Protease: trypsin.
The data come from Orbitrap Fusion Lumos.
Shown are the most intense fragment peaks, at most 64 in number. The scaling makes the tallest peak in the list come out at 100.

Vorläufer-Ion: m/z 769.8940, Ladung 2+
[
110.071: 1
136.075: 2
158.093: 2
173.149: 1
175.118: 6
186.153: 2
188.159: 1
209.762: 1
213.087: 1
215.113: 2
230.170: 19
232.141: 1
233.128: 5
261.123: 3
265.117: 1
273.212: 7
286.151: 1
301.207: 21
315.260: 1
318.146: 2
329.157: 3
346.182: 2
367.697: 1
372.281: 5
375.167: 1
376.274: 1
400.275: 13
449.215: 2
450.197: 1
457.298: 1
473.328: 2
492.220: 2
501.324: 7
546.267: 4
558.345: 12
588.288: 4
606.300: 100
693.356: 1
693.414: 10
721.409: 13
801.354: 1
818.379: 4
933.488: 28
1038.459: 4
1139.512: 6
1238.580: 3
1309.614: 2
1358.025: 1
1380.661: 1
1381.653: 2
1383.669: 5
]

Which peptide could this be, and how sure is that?
* (+229.16)-AVTGYPDPYGGGR (confidence 0.99)

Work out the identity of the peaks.
m/z 175.12: y1
m/z 232.14: y2
m/z 346.18: y4
m/z 606.30: y6
m/z 818.38: y8
m/z 1038.46: y10
m/z 1139.51: y11
m/z 1238.58: y12
m/z 301.21: b1
m/z 400.28: b2
m/z 501.32: b3
m/z 558.35: b4
m/z 721.41: b5
m/z 933.49: b7
m/z 158.09: y1-NH3
m/z 215.11: y2-NH3
m/z 329.16: y4-NH3
m/z 492.22: y5-NH3
m/z 801.35: y8-NH3
m/z 273.21: a1
m/z 372.28: a2
m/z 473.33: a3
m/z 693.41: a5
m/z 213.09: internal PD
m/z 233.13: internal YP-CO
m/z 261.12: internal YP
m/z 318.15: internal GYP
m/z 375.17: internal PYGG
m/z 136.08: Imm-Y
m/z 230.17: whole tag

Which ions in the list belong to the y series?
y1, y2, y4, y6, y8, y10, y11 and y12.

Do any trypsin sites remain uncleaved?
It has none.